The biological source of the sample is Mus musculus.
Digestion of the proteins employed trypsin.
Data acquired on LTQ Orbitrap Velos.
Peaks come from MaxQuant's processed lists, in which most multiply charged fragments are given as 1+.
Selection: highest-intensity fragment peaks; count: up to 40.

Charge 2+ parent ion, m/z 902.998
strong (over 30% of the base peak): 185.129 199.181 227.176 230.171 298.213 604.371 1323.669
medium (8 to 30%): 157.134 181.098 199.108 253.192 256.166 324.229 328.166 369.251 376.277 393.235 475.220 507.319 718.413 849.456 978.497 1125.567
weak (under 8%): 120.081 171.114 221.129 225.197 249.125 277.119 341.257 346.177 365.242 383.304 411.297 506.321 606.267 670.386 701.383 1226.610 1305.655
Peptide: ILALAPTFEMNPMK(tmt), probability 0.99
Molecular formula: C80[13C]4H138N17[15N]O21S2 | Calculated mass: 1803.9830 Da | Matched intensity: 91% | Bond coverage: 12 of 13 | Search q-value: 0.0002 | Protein match: Contactin-1 (Cntn1, P12960) | Position in protein: 408-421 | Residues the ladder does not order: none
Matched peaks: 120.08 = F immonium, 157.13 = int(LA-CO), 171.11 = int(PT-CO), 181.10 = int(PT-H2O), 185.13 = int(LA), 199.11 = int(PT), 199.18 = a2, 221.13 = int(TF-CO), 227.18 = b2, 230.17 = tag ion, 249.13 = int(TF), 256.17 = int(ALA), 277.12 = int(FE), 298.21 = b3, 328.17 = int(PTF-H2O), 346.18 = int(PTF), 369.25 = int(LALA), 376.28 = y1, 383.30 = a4, 411.30 = b4, 475.22 = int(PTFE), 507.32 = y2, 604.37 = y3, 701.38 = y4-NH3, 718.41 = y4, 849.46 = y5, 978.50 = y6, 1125.57 = y7, 1226.61 = y8, 1305.66 = y9-H2O, 1323.67 = y9